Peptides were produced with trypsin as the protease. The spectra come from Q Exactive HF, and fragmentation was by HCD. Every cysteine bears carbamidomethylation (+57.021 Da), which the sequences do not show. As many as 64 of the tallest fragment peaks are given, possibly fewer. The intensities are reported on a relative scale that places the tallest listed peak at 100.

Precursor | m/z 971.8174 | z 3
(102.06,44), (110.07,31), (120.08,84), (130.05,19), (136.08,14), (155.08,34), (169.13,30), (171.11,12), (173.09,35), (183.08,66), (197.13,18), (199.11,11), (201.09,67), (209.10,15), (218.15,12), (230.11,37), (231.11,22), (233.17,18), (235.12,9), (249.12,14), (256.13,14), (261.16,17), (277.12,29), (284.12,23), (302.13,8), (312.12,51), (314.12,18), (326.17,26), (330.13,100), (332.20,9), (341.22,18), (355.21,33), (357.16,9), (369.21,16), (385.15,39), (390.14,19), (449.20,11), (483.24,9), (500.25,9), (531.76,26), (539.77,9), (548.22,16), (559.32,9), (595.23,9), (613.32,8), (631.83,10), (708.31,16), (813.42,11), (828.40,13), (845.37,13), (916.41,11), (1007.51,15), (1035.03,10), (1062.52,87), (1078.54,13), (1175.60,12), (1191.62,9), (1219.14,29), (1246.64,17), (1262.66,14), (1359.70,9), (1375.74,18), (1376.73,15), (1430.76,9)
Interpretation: EAEFPTGIMLEQHAIAIPHCEAIHAK
Confidence in the match: 0.99
Also possible: -
Mods: only the fixed ones; Intensity explained: 62%; Backbone bonds with an ion: 12 of 25; Observed mass: 2912.430 Da
Explained peaks:
218.15: y2+
355.21: y3+
828.40: y7+
483.24: y8++
1062.52: y9+
531.76: y9++
1175.60: y10+
1246.64: y11+
1430.76: y13+
1035.03: y18++
1219.14: y22++
201.09: b2+
330.13: b3+
183.08: b2-H2O+
312.12: b3-H2O+
102.06: a1+
173.09: a2+
302.13: a3+
171.11: int GI
199.11: int PT
209.10: int HA
235.12: int PH
249.12: int EF-CO
256.13: int PTG
277.12: int EF
369.21: int PTGI
500.25: int PTGIM
595.23: int PHCEA
708.31: int PHCEAI
110.07: immonium H
120.08: immonium F